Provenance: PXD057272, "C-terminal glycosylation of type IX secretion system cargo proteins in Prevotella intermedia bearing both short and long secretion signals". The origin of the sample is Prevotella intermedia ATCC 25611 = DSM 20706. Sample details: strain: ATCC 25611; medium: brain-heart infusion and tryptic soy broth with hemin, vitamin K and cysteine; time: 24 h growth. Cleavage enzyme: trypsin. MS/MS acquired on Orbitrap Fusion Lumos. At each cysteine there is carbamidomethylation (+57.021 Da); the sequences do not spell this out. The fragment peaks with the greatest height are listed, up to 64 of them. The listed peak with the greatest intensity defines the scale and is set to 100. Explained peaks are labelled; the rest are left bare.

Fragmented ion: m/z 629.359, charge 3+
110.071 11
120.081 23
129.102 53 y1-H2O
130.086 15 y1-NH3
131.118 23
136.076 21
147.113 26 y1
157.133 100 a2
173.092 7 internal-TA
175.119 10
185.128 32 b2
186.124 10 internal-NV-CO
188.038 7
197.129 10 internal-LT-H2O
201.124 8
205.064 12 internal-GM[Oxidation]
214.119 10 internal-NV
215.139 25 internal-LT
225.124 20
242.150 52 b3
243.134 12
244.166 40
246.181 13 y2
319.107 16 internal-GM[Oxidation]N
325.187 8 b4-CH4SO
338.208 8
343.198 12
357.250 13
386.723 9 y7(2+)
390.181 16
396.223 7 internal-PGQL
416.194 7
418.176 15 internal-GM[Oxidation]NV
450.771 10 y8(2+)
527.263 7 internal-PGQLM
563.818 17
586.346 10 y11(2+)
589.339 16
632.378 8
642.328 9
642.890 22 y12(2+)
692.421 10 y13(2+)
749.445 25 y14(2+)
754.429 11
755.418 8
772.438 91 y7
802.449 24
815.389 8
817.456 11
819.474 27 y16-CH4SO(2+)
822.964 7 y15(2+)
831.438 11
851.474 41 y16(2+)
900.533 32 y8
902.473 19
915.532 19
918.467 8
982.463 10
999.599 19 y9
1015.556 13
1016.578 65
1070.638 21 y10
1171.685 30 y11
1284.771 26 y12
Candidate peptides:
#1 ALGM[Oxidation]NVLTAVKPGQLMVK, 99%
Monoisotopic mass: 1885.0529 Da
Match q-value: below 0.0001
Protein: Signal recognition particle protein (ffh, A0A2M8TPJ8)
Taxon: Prevotella intermedia
Measured neutral mass: 1885.055 Da